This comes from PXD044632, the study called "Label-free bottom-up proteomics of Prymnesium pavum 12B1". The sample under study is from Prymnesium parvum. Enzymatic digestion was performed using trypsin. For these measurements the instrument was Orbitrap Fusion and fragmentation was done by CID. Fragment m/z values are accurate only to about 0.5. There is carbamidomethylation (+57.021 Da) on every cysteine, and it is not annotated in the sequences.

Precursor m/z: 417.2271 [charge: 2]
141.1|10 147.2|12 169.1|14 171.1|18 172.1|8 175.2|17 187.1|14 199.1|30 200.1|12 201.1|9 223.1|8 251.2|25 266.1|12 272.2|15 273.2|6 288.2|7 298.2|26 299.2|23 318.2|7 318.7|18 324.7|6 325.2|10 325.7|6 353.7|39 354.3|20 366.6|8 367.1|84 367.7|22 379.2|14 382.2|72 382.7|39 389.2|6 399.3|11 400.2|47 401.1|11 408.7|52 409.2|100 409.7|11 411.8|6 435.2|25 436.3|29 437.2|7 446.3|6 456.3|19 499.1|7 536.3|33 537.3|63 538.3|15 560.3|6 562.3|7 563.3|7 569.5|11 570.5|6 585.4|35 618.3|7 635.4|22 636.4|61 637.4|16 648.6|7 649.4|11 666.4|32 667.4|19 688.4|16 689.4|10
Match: TPVTYPR
Certainty: high
Could also be: none
Monoisotopic mass: 832.4443 Da | Mass error: -5.6 ppm | Bond coverage: 5 of 6 | From protein: Uncharacterized protein (AB1Y20_023636, A0AB34JEX7) | Protein positions: 50-56 | Organism: Prymnesium parvum | Precursor neutral mass: 832.440 Da | Residues the ladder does not order: T1-P2
Annotated peaks: y1 at 175.2, y2 at 272.2, y3 at 435.2, y4 at 536.3, y5 at 635.4, y5^2 at 318.2, b2 at 199.1, b3 at 298.2, b4 at 399.3, b5 at 562.3, y5-NH3 at 618.3, a2 at 171.1